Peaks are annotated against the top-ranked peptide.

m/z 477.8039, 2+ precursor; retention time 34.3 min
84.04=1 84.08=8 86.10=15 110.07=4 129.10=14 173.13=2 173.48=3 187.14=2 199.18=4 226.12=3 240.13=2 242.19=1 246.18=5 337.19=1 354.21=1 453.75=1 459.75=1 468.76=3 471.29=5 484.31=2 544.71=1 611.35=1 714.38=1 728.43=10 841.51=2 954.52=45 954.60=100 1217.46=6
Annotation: 246.18: y2 +KV | 471.29: y4 +PQ | 728.43: y6 +KE | 841.51: y7 +L | 484.31: b4 | 199.18: a2 | 954.60: prec | 84.04: imm. E-18 | 84.08: imm. K-17 | 86.10: imm. L/I
First choice: LLKEPQKV
Posterior probability: 95%
Formula: C44H79N11O12 | Theoretical neutral mass: 953.5910 Da | Error: +2.4 ppm | Share of listed intensity explained: 62% | Bonds covered: 4 of 7 | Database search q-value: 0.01 | From protein: Neurochondrin (NCDN, Q9UBB6) | Protein positions: 355-362 | Order not shown by the fragments: K3-E4, P5-Q6, K7-V8

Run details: Source organism: Homo sapiens. Recorded for this sample: run type: fraction series; strain: SK-N-MC expressing HLA-A*02:01; material: cells; health: Ewing sarcoma; treatment: untreated; extract: HLA class I peptides (bb7.2 immunoprecipitation); fraction: 5. Which protease was used? None; the peptides were measured undigested. Run on Orbitrap Fusion.